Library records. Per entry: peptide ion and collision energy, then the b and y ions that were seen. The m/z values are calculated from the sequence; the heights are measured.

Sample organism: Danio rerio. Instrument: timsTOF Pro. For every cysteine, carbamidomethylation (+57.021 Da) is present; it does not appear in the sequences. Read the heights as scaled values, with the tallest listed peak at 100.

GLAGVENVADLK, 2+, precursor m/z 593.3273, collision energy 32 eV
- mz:375.224 | int:100 | label:y3
- mz:788.415 | int:60 | label:y7
- mz:446.261 | int:54 | label:y4
- mz:659.372 | int:42 | label:y6
- mz:887.483 | int:37 | label:y8
- mz:398.240 | int:32 | label:b5
- mz:242.150 | int:28 | label:b3
- mz:1015.542 | int:27 | label:y10
- mz:740.394 | int:25 | label:b8
- mz:299.171 | int:23 | label:b4
- mz:545.329 | int:21 | label:y5
- mz:641.325 | int:21 | label:b7
- mz:260.197 | int:14 | label:y2
- mz:944.505 | int:11 | label:y9
- mz:811.431 | int:7 | label:b9
- mz:926.458 | int:6 | label:b10

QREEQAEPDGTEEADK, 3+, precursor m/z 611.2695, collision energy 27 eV
- mz:336.159 | int:100 | label:b5++
- mz:742.348 | int:90 | label:b6
- mz:481.209 | int:69 | label:y9++
- mz:414.210 | int:51 | label:b3
- mz:864.358 | int:49 | label:y8
- mz:749.331 | int:46 | label:y7
- mz:371.678 | int:43 | label:b6++
- mz:621.273 | int:42 | label:b11++
- mz:871.390 | int:42 | label:b7
- mz:436.199 | int:34 | label:b7++
- mz:774.321 | int:30 | label:y14++
- mz:671.311 | int:24 | label:b5
- mz:462.219 | int:22 | label:y4
- mz:543.252 | int:18 | label:b4
- mz:961.411 | int:10 | label:y9
- mz:1090.453 | int:9 | label:y10
- mz:262.140 | int:8 | label:y2

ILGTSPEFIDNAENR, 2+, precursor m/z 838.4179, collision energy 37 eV
- mz:718.311 | int:100 | label:y6
- mz:978.464 | int:74 | label:y8
- mz:603.284 | int:73 | label:y5
- mz:175.119 | int:69 | label:y1
- mz:385.245 | int:68 | label:b4
- mz:831.396 | int:68 | label:y7
- mz:284.197 | int:54 | label:b3
- mz:489.242 | int:52 | label:y4
- mz:418.204 | int:43 | label:y3
- mz:227.175 | int:42 | label:b2
- mz:472.277 | int:42 | label:b5
- mz:845.440 | int:42 | label:b8
- mz:1449.661 | int:40 | label:y13
- mz:1204.559 | int:39 | label:y10
- mz:958.524 | int:35 | label:b9
- mz:1107.506 | int:28 | label:y9
- mz:1291.591 | int:26 | label:y11
- mz:289.162 | int:14 | label:y2
- mz:698.372 | int:10 | label:b7

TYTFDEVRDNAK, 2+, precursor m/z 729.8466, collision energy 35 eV
- mz:946.459 | int:100 | label:y8
- mz:366.166 | int:70 | label:b3
- mz:603.321 | int:62 | label:y5
- mz:332.193 | int:59 | label:y3
- mz:1194.575 | int:37 | label:y10
- mz:1127.500 | int:27 | label:b9
- mz:447.220 | int:26 | label:y4
- mz:757.304 | int:26 | label:b6
- mz:702.389 | int:24 | label:y6
- mz:628.261 | int:11 | label:b5
- mz:1093.527 | int:11 | label:y9

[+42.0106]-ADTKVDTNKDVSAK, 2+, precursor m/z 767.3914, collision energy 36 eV
- mz:557.293 | int:100 | label:b5
- mz:404.250 | int:80 | label:y4
- mz:330.130 | int:70 | label:b3
- mz:305.182 | int:69 | label:y3
- mz:672.320 | int:63 | label:b6
- mz:862.463 | int:61 | label:y8
- mz:519.277 | int:49 | label:y5
- mz:1229.601 | int:39 | label:b11
- mz:647.372 | int:37 | label:y6
- mz:1204.653 | int:32 | label:y11
- mz:761.415 | int:30 | label:y7
- mz:1130.532 | int:21 | label:b10
- mz:1015.505 | int:20 | label:b9
- mz:229.082 | int:19 | label:b2
- mz:458.225 | int:18 | label:b4
- mz:1076.558 | int:10 | label:y10
- mz:977.490 | int:10 | label:y9
- mz:887.411 | int:9 | label:b8

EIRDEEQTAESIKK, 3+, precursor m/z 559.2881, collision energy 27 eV
- mz:675.404 | int:100 | label:y6
- mz:643.305 | int:55 | label:b5
- mz:501.230 | int:51 | label:b8++
- mz:772.347 | int:48 | label:b6
- mz:475.324 | int:42 | label:y4
- mz:388.292 | int:34 | label:y3
- mz:604.366 | int:34 | label:y5
- mz:452.759 | int:31 | label:y8++
- mz:338.205 | int:27 | label:y6++
- mz:717.365 | int:26 | label:y12++
- mz:900.406 | int:22 | label:b7
- mz:450.707 | int:19 | label:b7++
- mz:776.451 | int:18 | label:y7
- mz:514.262 | int:18 | label:b4
- mz:765.376 | int:16 | label:b13++
- mz:275.208 | int:7 | label:y2
- mz:904.510 | int:5 | label:y8

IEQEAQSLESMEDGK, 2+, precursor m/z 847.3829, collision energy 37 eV
- mz:500.235 | int:100 | label:b4
- mz:908.403 | int:100 | label:y8
- mz:448.204 | int:99 | label:y4
- mz:571.272 | int:68 | label:b5
- mz:786.363 | int:66 | label:b7
- mz:319.161 | int:63 | label:y3
- mz:1194.531 | int:59 | label:y11
- mz:1115.521 | int:56 | label:b10
- mz:243.134 | int:55 | label:b2
- mz:371.193 | int:48 | label:b3
- mz:579.244 | int:42 | label:y5
- mz:1123.494 | int:42 | label:y10
- mz:995.435 | int:41 | label:y9
- mz:666.276 | int:38 | label:y6
- mz:795.319 | int:35 | label:y7
- mz:899.447 | int:18 | label:b8
- mz:1246.562 | int:15 | label:b11
- mz:1451.632 | int:15 | label:y13
- mz:699.331 | int:13 | label:b6

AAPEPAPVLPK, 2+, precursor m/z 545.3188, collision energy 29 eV
- mz:369.177 | int:100 | label:b4
- mz:721.461 | int:97 | label:y7
- mz:553.371 | int:95 | label:y5
- mz:466.230 | int:92 | label:b5
- mz:624.408 | int:86 | label:y6
- mz:244.166 | int:78 | label:y2
- mz:357.250 | int:73 | label:y3
- mz:456.318 | int:62 | label:y4
- mz:846.472 | int:62 | label:b9
- mz:240.134 | int:51 | label:b3
- mz:850.503 | int:51 | label:y8
- mz:947.556 | int:43 | label:y9
- mz:537.267 | int:33 | label:b6
- mz:733.388 | int:32 | label:b8

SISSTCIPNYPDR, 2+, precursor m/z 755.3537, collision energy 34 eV
- mz:761.358 | int:100 | label:y6
- mz:636.266 | int:78 | label:b6
- mz:387.199 | int:75 | label:y3
- mz:375.187 | int:57 | label:b4
- mz:476.235 | int:49 | label:b5
- mz:1309.584 | int:40 | label:y11
- mz:874.442 | int:39 | label:y7
- mz:201.123 | int:37 | label:b2
- mz:288.155 | int:35 | label:b3
- mz:1034.472 | int:35 | label:y8
- mz:749.350 | int:33 | label:b7
- mz:550.262 | int:31 | label:y4
- mz:664.305 | int:23 | label:y5
- mz:1123.509 | int:18 | label:b10
- mz:1135.520 | int:8 | label:y9
- mz:1220.562 | int:8 | label:b11
- mz:1222.552 | int:8 | label:y10

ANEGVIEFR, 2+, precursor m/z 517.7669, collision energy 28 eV
- mz:564.314 | int:100 | label:y4
- mz:322.187 | int:47 | label:y2
- mz:451.230 | int:38 | label:y3
- mz:720.404 | int:29 | label:y6
- mz:849.446 | int:22 | label:y7
- mz:963.489 | int:9 | label:y8
- mz:471.220 | int:8 | label:b5
- mz:663.382 | int:8 | label:y5
- mz:860.415 | int:8 | label:b8
- mz:372.151 | int:6 | label:b4
- mz:315.130 | int:4 | label:b3